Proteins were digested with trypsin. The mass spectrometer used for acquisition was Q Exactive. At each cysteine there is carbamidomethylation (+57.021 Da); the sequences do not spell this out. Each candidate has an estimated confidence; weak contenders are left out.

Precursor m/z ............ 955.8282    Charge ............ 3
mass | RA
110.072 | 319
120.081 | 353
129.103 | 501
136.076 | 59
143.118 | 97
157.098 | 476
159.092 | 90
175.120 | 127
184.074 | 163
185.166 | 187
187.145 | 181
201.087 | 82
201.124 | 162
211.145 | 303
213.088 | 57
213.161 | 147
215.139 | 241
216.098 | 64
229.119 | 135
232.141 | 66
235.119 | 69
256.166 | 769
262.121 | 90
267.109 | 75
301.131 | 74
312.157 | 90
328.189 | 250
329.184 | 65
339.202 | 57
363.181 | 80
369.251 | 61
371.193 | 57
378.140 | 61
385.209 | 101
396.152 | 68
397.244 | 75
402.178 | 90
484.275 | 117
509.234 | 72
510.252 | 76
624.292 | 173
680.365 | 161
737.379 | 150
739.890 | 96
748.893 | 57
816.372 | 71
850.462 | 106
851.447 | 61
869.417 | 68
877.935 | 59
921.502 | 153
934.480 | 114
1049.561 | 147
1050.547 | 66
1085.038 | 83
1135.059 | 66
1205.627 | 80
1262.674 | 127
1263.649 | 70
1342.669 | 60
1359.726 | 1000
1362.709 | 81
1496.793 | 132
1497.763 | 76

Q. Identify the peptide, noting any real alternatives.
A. GVVLDLTNWLEEHPGGVQALLNFMGR
Probability correct: 99%

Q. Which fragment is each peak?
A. 1359.73 y13 | 256.17 b3 | 129.10 a2 | 157.10 b2 | 120.08 F immonium | 110.07 H immonium | 328.19 internal VLD | 215.14 internal LT | 185.17 internal VL-28 | 187.15 internal LT-28 | 624.29 y5 | 201.12 internal LD-28 | 680.37 y13^2 | 921.50 y8 | 737.38 y6 | 213.16 internal VL | 1049.56 y9 | 229.12 internal LD | 1496.79 y14 | 175.12 y1 | 1262.67 y12 | 484.28 b5 | 934.48 y17^2 | 850.46 y7 | 402.18 internal TNW | 159.09 W immonium | 262.12 internal NF | 363.18 y3 | 510.25 y4 | 267.11 internal EH | 301.13 internal NW | 509.23 internal LEEH | 235.12 internal HP | 396.15 internal EEH | 869.42 y16-17^2 | 1135.06 y20^2 | 232.14 y2 | 329.18 internal LTN | 216.10 internal TN | 378.14 internal EEH-18 | 369.25 b4 | 877.94 y16^2 | 748.89 y14^2